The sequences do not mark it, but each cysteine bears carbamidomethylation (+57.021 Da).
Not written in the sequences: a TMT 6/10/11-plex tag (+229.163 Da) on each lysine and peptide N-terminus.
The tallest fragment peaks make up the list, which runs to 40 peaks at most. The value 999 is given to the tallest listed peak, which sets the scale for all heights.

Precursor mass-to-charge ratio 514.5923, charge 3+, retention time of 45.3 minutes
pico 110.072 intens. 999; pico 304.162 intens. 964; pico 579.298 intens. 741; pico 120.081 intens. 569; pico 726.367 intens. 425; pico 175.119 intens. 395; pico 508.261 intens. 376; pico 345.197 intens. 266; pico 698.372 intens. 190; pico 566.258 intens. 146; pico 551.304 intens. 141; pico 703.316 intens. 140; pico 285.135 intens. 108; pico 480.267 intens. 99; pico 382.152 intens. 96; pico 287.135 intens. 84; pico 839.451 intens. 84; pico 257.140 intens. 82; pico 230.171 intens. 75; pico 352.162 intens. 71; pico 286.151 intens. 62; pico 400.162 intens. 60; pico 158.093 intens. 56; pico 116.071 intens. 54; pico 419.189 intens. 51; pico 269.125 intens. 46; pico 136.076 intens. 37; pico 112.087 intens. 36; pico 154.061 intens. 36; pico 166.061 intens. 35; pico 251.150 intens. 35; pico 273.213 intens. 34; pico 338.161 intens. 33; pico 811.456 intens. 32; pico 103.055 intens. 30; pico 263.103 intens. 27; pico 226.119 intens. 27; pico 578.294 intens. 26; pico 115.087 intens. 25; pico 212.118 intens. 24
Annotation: 110.072 [immonium H], 304.162 [y2+], 579.298 [b3+], 120.081 [immonium F], 726.367 [b4+], 175.119 [y1+], 508.261 [b2+], 345.197 [b1+], 698.372 [a4+], 566.258 [y4+], 551.304 [a3+], 703.316 [y5+], 285.135 [HF internal], 480.267 [a2+], 287.135 [y2-NH3+], 839.451 [b5+], 257.140 [HF-CO internal], 230.171 [whole tag], 352.162 [y5++], 286.151 [y2-H2O+], 400.162 [HFD internal], 158.093 [y1-NH3+], 419.189 [y3+], 136.076 [immonium Y], 112.087 [immonium R-NH3], 251.150 [IH internal], 811.456 [a5+], 263.103 [FD internal]
Peptide call: DYAFIHFDER, probability 99%
Modifications: only the fixed ones | Calculated mass: 1540.7513 Da | Precursor mass error: +2.4 ppm | Explained intensity: 93% | Cleavages seen: 9 of 9 | From protein: Heterogeneous nuclear ribonucleoprotein Q (Syncrip, Q7TMK9) | Species: Mus musculus | Observed mass: 1540.755 Da | Order not shown by the fragments: none

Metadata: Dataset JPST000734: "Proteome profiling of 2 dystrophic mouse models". The analysed material came from Mus musculus. Experimental condition: strain: C57BL/6 background; material: tibialis anterior muscle; health: mixed: healthy and Duchenne muscular dystrophy models; time: 16 weeks of age; multiplexed genotypes: wild type, mdx, mdx52 (3 mice each); fraction: IEF fraction 45. The proteins had been digested by trypsin. Spectra were recorded on Q Exactive using HCD fragmentation.